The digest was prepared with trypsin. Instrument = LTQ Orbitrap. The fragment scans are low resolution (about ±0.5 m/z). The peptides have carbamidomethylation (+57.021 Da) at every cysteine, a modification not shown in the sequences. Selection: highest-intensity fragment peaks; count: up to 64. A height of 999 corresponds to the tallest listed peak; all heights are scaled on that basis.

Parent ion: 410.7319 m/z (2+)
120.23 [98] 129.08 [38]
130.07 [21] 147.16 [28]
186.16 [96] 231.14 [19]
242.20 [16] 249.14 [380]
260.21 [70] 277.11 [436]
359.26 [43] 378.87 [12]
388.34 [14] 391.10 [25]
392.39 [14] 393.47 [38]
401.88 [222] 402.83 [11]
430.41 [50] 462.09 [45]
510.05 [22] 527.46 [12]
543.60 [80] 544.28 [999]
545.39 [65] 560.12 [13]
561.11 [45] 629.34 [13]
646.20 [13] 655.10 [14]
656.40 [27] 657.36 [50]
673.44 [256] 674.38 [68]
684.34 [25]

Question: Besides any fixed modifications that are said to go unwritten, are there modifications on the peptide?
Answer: None.

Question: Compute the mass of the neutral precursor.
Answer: 819.449 Da, which is the difference m/z − 1.00728 multiplied by 2.

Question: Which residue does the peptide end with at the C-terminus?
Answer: The residue is lysine (K).

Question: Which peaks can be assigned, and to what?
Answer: [(129.08, "y1-H2O"), (147.16, "y1"), (249.14, "a2"), (260.21, "y2"), (277.11, "b2"), (359.26, "y3"), (391.10, "b3"), (401.88, "prec-H2O²⁺"), (430.41, "y4"), (462.09, "b4"), (544.28, "y5"), (545.39, "y5 iso1"), (561.11, "b5"), (657.36, "b6-NH3"), (673.44, "y6")]

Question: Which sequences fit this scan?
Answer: FENAVLK (0.99)

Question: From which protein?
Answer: Leucine aminopeptidase 2, chloroplastic (Os02g0794700, Q6K669), residues 128 to 134.

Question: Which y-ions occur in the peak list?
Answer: y1, y2, y3, y4, y5 and y6.

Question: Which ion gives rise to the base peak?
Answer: The m/z 544.28 peak is y5, meaning the last 5 residues (NAVLK), charge 1+.